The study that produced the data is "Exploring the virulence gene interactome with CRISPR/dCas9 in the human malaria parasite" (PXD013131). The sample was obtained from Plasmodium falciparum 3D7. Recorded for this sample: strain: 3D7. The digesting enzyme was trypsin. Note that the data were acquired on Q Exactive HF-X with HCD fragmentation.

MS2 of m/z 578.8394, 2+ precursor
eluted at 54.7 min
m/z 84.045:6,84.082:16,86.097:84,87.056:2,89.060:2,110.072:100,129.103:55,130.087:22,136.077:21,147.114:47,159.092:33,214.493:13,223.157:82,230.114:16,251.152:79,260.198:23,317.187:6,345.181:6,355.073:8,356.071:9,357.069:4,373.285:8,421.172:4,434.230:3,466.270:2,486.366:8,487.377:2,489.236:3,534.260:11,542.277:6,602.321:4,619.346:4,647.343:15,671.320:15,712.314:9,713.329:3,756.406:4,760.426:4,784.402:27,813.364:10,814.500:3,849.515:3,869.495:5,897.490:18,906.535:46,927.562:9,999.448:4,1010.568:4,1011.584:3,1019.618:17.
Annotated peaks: 84.045 -> immonium E-H2O | 84.082 -> immonium K-NH3 | 86.097 -> immonium L/I | 110.072 -> immonium H | 129.103 -> y1-H2O | 130.087 -> y1-NH3 | 136.077 -> immonium Y | 147.114 -> y1 | 223.157 -> a2 | 251.152 -> b2 | 260.198 -> y2 | 373.285 -> y3 | 421.172 -> internal-GAYE | 486.366 -> y4 | 542.277 -> b5 | 671.320 -> b6 | 756.406 -> a7 | 784.402 -> b7 | 849.515 -> y7 | 869.495 -> a8 | 897.490 -> b8 | 906.535 -> y8 | 1010.568 -> b9 | 1019.618 -> y9
Interpretation: HLGAYELLLK
Est. probability: 0.99
Next best: nothing close
Formula: C55H89N13O14; Calculated mass: 1155.6652 Da; Precursor mass error: -0.8 ppm; Cleavages seen: 8 of 9; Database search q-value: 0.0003; Species: Bos taurus; Order taken from the database: A4-Y5